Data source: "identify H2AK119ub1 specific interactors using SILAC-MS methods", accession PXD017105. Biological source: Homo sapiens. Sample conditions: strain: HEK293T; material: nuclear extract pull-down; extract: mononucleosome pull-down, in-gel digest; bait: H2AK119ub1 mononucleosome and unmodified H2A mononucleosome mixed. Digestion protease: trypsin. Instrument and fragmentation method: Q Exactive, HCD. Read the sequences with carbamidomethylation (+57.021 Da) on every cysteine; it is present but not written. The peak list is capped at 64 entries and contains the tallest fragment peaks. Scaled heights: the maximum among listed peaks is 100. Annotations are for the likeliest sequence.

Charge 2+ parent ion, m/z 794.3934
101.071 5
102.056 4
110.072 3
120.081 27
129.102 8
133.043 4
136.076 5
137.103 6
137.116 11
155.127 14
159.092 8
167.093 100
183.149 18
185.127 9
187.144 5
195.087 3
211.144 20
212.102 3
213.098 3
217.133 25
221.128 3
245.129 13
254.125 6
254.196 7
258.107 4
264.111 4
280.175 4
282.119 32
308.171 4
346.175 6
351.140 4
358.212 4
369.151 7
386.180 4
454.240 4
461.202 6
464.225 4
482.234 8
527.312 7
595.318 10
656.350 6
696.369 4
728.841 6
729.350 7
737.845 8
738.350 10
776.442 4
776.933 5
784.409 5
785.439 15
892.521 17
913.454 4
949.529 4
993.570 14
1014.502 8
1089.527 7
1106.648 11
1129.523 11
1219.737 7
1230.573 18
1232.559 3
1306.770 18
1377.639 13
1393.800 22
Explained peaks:
* 101.071 = Q immonium
* 102.056 = E immonium
* 120.081 = F immonium
* 133.043 = C(cam) immonium
* 137.116 = y1-H2O
* 155.127 = y1
* 183.149 = a2
* 211.144 = b2
* 254.196 = y2
* 346.175 = int(PFT)
* 358.212 = b3
* 461.202 = int(PFTD)
* 527.312 = y4
* 656.350 = y5
* 728.841 = y12-H2O++
* 737.845 = y12++
* 738.350 = y12++ M+1
* 784.409 = y6
* 913.454 = y7
* 1014.502 = y8
* 1129.523 = y9
* 1230.573 = y10
* 1377.639 = y11
Rank 1: LPFTDTEQECLVK[Label:13C(6)15N(2)]
How sure: confident
Close rivals: none
Modifications: a heavy SILAC label on K13 | Calculated mass: 1586.7742 Da | Precursor error: -1.2 ppm | Explained intensity: 34% | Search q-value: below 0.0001 | Protein's organism: Homo sapiens | Neutral mass: 1586.772 Da